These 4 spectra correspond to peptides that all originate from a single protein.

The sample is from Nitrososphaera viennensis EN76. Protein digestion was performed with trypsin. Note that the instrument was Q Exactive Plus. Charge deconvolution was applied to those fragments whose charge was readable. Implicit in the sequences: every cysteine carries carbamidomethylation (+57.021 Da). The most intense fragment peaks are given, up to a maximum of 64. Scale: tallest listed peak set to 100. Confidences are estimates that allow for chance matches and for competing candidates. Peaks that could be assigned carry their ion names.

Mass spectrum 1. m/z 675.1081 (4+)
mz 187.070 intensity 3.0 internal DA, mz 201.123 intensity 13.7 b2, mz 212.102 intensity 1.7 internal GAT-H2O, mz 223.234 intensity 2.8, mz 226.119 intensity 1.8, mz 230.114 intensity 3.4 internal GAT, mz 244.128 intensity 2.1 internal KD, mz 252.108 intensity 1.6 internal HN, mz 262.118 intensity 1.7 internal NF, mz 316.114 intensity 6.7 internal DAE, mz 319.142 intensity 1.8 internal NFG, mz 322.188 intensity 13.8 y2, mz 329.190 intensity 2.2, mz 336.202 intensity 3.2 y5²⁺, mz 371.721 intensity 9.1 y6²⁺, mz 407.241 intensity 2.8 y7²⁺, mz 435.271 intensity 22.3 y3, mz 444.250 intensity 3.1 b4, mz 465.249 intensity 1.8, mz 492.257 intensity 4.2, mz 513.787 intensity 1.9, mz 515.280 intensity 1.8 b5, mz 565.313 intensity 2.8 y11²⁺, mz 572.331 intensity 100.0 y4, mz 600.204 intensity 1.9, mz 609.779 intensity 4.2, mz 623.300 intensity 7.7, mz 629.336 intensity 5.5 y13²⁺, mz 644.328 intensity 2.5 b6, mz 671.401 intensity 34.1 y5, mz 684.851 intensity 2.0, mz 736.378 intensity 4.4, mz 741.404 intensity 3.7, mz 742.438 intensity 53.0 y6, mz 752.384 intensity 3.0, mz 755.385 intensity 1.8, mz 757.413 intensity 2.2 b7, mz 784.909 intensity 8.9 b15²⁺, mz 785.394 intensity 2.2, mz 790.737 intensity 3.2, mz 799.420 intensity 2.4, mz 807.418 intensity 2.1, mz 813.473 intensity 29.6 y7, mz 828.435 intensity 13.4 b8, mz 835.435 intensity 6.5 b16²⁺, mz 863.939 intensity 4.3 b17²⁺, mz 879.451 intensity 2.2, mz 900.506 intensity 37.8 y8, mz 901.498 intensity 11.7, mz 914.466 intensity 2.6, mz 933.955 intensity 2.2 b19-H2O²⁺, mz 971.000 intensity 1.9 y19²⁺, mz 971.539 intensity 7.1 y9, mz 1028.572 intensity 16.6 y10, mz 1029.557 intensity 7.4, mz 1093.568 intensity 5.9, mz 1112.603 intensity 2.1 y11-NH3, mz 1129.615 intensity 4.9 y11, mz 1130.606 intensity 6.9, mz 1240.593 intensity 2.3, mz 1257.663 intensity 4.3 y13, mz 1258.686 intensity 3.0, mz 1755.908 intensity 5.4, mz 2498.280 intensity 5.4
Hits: {"TVKDAEIALTHNFGATGASAAVHLFR": 0.99}

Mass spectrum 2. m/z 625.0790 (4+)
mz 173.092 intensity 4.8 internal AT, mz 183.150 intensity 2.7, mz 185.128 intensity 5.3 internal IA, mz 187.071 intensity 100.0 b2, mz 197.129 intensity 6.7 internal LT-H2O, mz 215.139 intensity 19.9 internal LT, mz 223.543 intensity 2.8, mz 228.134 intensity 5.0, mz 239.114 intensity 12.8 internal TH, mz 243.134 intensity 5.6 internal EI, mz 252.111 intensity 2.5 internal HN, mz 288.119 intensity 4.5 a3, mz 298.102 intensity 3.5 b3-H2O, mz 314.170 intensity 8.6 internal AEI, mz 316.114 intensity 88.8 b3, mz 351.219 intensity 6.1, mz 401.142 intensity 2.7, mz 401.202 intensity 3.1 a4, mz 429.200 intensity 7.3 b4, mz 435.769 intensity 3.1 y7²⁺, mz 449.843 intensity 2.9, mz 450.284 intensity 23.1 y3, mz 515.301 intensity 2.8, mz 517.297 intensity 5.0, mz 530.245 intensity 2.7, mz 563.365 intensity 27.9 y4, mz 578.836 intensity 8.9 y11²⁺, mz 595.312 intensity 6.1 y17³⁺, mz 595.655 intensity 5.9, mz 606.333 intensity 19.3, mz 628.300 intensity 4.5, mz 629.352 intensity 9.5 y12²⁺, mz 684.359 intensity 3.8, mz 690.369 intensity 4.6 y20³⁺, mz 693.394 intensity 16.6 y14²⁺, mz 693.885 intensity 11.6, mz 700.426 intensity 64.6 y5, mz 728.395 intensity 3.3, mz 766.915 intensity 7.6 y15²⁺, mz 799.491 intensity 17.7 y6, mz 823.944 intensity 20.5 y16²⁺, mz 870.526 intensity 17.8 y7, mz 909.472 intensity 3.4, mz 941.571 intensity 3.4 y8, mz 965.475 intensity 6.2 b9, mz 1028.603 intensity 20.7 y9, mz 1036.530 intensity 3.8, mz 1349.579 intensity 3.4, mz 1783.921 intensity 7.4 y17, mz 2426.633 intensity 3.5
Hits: {"DAEIALTHNFGATGASAAVHLFRK": 0.99}

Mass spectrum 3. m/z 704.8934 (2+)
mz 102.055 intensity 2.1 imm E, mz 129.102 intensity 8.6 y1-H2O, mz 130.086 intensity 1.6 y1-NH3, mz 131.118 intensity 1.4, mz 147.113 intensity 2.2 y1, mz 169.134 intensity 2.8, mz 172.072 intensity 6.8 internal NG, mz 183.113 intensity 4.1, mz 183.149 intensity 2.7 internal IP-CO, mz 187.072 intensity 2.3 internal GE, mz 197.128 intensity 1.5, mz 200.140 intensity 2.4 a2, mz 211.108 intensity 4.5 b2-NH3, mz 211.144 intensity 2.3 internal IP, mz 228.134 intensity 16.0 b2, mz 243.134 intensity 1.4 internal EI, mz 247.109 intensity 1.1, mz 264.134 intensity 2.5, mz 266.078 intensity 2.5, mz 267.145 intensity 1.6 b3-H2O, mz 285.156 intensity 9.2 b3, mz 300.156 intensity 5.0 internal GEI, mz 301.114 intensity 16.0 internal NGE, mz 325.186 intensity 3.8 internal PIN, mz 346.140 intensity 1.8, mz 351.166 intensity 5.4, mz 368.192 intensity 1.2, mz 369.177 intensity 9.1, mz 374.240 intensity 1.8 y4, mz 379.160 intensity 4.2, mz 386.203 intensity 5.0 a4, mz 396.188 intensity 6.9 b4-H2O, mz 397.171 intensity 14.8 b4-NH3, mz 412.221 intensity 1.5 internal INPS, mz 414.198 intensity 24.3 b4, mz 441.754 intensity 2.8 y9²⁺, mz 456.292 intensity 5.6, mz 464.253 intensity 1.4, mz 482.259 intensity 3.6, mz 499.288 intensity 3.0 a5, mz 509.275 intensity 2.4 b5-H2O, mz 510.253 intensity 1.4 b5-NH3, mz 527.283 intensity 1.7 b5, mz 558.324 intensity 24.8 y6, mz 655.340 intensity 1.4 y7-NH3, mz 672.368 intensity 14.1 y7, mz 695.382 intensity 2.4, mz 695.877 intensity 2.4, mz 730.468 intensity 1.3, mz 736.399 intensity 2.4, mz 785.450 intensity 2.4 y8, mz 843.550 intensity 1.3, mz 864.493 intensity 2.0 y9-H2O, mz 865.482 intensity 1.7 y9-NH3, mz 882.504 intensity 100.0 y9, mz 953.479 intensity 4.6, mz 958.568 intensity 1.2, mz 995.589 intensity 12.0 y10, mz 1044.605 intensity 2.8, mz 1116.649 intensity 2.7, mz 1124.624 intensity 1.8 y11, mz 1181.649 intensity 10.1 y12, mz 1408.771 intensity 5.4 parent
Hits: {"LNGEIPINPSGGLK": 0.99}

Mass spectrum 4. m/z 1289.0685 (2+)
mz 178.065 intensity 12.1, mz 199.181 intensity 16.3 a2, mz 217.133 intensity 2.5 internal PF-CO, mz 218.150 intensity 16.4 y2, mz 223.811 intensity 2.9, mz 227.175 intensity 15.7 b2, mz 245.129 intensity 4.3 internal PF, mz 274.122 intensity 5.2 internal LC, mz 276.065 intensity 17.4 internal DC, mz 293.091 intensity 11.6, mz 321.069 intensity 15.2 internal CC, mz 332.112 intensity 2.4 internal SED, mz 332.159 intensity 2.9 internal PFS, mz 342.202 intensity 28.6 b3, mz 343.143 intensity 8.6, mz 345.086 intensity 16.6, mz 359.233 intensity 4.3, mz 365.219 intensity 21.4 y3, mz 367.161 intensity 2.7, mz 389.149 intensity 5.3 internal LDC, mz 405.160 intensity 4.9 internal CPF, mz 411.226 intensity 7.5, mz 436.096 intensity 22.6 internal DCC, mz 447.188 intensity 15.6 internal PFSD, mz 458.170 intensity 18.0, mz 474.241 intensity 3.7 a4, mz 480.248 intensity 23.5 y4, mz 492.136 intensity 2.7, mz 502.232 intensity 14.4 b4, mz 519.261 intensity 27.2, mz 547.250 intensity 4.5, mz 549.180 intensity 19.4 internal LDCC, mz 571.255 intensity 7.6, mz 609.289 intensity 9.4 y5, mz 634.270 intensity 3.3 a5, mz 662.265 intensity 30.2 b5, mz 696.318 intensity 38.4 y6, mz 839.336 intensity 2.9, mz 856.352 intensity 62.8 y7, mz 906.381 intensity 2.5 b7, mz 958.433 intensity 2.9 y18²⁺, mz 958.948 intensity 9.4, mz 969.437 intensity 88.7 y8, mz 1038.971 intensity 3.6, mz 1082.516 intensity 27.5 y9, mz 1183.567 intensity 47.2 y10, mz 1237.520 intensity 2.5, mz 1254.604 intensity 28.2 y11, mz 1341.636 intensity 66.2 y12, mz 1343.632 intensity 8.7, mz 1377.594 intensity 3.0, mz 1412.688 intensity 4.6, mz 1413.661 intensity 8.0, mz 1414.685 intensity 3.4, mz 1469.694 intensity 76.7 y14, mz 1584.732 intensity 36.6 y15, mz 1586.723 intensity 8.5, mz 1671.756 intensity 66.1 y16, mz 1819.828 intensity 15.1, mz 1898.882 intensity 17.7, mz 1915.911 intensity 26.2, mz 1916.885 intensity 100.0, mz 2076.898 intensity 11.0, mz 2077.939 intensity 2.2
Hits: {"LLDCCPFSDGASATILCSEDFAK": 0.99}

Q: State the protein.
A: Acetoacetyl-CoA thiolase (NVIE_020330, A0A060HM92).

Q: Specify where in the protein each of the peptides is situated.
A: LLDCCPFSDGASATILCSEDFAK (204-226), LNGEIPINPSGGLK (316-329), TVKDAEIALTHNFGATGASAAVHLFR (358-383), DAEIALTHNFGATGASAAVHLFRK (361-384).

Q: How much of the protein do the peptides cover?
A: Sequence coverage is 16% (64 of 388 residues).